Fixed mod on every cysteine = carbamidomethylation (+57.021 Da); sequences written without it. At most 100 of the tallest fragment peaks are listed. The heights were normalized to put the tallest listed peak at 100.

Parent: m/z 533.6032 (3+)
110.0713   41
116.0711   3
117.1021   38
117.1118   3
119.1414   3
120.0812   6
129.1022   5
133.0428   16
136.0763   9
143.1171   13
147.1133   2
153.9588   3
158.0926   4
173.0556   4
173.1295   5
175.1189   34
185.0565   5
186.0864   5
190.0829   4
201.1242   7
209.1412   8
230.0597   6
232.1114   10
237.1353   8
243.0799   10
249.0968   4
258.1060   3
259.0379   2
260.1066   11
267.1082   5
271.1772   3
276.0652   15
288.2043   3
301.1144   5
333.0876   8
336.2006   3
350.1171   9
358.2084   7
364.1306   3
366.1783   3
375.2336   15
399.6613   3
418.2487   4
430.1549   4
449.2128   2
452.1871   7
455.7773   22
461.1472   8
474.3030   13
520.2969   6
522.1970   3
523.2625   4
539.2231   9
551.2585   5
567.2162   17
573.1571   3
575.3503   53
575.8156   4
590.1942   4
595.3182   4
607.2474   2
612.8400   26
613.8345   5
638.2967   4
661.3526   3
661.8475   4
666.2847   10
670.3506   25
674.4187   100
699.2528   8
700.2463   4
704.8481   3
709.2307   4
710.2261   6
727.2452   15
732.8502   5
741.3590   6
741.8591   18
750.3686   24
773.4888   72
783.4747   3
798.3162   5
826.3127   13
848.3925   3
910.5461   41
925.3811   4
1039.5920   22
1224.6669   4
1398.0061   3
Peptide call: VCDGQEHVVTVSLR, 99%
Mass error: -0.3 ppm
Share of listed intensity explained: 73%
Bonds covered: 12 of 13
Measured neutral mass: 1597.788 Da
Order taken from the database: G4-Q5
Peak assignments: 175.1189 [y1]; 288.2043 [y2]; 375.2336 [y3]; 474.3030 [y4]; 575.3503 [y5]; 674.4187 [y6]; 773.4888 [y7]; 910.5461 [y8]; 455.7773 [y8 2+]; 1039.5920 [y9]; 520.2969 [y9 2+]; 1224.6669 [y11]; 612.8400 [y11 2+]; 670.3506 [y12 2+]; 750.3686 [y13 2+]; 260.1066 [b2]; 826.3127 [b7]; 925.3811 [b8]; 158.0926 [y1-NH3]; 271.1772 [y2-NH3]; 358.2084 [y3-NH3]; 575.8156 [y10-NH3 2+]; 661.3526 [y12-H2O 2+]; 741.3590 [y13-H2O 2+]; 741.8591 [y13-NH3 2+]; 232.1114 [a2]; 798.3162 [a7]; 173.0556 [int(DG)]; 173.1295 [int(VT-CO)]; 186.0864 [int(GQ)]; 201.1242 [int(VT)]; 209.1412 [int(HV-CO)]; 237.1353 [int(HV)]; 249.0968 [int(EH-H2O)]; 258.1060 [int(QE)]; 267.1082 [int(EH)]; 276.0652 [int(CD)]; 301.1144 [int(DGQ)]; 333.0876 [int(CDG)]; 336.2006 [int(HVV)]; 366.1783 [int(EHV)]; 430.1549 [int(DGQE)]; 452.1871 [int(GQEH)]; 461.1472 [int(CDGQ)]; 110.0713 [imm(H)]; 133.0428 [imm(C(cam))]

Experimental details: Species: Homo sapiens. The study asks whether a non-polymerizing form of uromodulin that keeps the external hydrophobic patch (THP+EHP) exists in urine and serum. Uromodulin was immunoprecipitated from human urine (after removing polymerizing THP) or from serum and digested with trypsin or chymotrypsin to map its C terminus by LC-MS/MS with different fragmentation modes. Sample conditions: material: urine; method: Orbitrap Exploris 480, FAIMS 3 compensation voltages, 180 min gradient. Digestion enzyme: trypsin. Which fragmentation method? HCD.